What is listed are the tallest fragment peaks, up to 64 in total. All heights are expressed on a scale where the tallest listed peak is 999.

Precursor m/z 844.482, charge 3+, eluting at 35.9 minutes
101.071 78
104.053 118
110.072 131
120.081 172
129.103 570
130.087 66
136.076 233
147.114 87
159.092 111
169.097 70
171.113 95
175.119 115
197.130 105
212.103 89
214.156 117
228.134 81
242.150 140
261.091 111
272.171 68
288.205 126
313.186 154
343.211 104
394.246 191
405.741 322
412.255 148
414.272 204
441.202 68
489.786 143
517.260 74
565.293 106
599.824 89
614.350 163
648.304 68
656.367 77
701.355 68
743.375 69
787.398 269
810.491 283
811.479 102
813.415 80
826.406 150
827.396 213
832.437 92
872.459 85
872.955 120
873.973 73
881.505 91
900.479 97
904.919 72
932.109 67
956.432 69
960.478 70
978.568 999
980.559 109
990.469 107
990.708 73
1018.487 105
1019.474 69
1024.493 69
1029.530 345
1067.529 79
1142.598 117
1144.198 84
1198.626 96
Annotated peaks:
* 147.11 = y1
* 414.27 = y4
* 614.35 = y6
* 405.74 = y8++
* 881.51 = y9
* 978.57 = y10
* 489.79 = y10++
* 242.15 = b2
* 313.19 = b3
* 412.26 = b4
* 656.37 = b6
* 1198.63 = b11
* 599.82 = b11++
* 129.10 = y1-H2O
* 130.09 = y1-NH3
* 394.25 = b4-H2O
* 101.07 = a1
* 214.16 = a2
* 120.08 = imm(F)
Leading candidate: QLAVPFKGEEVIEIPAPVAEPAVK (confidence 90%)
Mods: none | Calculated mass: 2530.4047 Da | Share of listed intensity explained: 44% | Backbone bonds with an ion: 11 of 23 | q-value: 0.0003 | Order not fixed by the main ion series: Q1-L2, P5-F6, K7-V11, I12-I14, P17-V18, A19-E20, P21-V23

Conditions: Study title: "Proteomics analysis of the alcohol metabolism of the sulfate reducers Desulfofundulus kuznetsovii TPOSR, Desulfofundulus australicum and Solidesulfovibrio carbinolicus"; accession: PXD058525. Sample details: material: cells; genotype: wild type; treatment: electron donor: methanol; dose: 20 mM; medium: sulfate basal medium with cobalt and vitamin B12; time: mid-exponential phase. Proteins were proteolysed with trypsin. Instrument = Orbitrap Exploris 480; fragmentation = HCD.